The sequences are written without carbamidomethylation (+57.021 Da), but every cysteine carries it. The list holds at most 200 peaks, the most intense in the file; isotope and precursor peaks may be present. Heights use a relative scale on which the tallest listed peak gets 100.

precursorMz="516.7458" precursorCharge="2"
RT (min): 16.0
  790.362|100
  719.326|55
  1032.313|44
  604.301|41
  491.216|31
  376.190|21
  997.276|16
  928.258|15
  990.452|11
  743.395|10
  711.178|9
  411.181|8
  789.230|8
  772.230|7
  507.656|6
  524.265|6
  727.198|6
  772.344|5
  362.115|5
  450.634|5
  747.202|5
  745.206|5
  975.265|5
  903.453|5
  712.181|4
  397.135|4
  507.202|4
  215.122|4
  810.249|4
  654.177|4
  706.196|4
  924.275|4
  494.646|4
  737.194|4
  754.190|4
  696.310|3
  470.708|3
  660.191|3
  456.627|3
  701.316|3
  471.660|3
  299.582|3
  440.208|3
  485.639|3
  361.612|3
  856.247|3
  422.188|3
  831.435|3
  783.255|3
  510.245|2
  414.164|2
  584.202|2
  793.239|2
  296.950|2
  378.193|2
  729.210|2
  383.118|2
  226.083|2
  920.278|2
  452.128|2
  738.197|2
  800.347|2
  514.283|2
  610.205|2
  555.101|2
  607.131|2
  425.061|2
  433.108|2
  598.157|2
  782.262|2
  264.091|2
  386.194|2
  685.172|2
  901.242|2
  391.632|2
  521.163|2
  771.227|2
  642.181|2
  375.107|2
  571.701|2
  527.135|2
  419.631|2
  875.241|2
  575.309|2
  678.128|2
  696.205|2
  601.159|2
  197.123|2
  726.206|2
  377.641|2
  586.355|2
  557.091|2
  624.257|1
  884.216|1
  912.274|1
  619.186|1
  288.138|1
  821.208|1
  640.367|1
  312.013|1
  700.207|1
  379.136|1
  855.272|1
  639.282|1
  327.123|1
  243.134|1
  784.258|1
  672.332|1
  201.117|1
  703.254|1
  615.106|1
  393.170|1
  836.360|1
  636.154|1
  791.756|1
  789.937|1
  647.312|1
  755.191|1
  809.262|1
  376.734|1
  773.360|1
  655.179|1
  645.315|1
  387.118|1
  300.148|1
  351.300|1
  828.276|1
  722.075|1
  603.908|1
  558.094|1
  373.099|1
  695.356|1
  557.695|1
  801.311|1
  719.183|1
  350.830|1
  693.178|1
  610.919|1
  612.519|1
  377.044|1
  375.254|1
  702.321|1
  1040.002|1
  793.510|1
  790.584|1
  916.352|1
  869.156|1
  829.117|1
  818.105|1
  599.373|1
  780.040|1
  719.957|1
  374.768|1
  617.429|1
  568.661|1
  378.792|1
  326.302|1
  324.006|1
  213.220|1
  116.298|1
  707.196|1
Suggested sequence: ELADLDGGSR (confidence 0.99)
Mods: none | Formula: C41H69N13O18 | Calculated monoisotopic mass: 1031.4884 Da | Precursor mass error: -10.9 ppm | Matched intensity: 43% | Bonds covered: 6 of 9 | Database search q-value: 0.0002 | Protein's organism: Periconia digitata | Observed mass: 1031.477 Da
Fragment annotation:
mz,ion
376.19,y4
491.22,y5 +D
604.30,y6 +L
719.33,y7 +D
790.36,y8 +A
903.45,y9 +L
243.13,b2 +EL
701.32,y7-H2O
772.34,y8-H2O
411.18,b4-H2O
524.27,b5-H2O
696.31,b7-H2O
702.32,y7-H2O isotope

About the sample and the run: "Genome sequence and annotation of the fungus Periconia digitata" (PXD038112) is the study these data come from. Species of origin: Periconia digitata. Sample conditions: strain: Y3 (CNCM I-4278); material: mycelium. The protease here was trypsin. The mass spectrometer used for acquisition was timsTOF Pro.